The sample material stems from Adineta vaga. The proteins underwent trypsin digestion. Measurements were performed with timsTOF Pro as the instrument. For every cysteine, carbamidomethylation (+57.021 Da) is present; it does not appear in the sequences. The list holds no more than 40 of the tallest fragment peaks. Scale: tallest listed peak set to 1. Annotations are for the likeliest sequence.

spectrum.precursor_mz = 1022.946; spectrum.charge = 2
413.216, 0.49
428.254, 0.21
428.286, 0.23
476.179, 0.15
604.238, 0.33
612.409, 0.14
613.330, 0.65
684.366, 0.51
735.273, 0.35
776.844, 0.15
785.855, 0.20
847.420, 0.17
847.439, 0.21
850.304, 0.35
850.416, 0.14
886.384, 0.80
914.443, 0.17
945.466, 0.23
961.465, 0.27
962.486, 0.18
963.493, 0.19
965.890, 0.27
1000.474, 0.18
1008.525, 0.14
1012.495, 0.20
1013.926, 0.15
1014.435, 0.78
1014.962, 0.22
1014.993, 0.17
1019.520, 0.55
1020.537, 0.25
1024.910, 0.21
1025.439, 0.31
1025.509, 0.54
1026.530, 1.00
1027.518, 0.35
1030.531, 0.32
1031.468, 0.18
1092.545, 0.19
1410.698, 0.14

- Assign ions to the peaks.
  413.216 -> y3 +HEK | 613.330 -> y5 +SL | 684.366 -> y6 +A | 847.439 -> y7 +Y | 961.465 -> y8 +N | 886.384 -> y15++ | 476.179 -> b4 | 604.238 -> b5 +Q | 735.273 -> b6 +M | 850.304 -> b7 +D | 776.844 -> y13-NH3++ | 1013.926 -> precursor-H2O++ | 1014.435 -> precursor-NH3++

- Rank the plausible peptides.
  SWSDQMDSFNYASLHEK
Chance of being right: 0.99

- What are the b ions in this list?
  b4, b5, b6 and b7.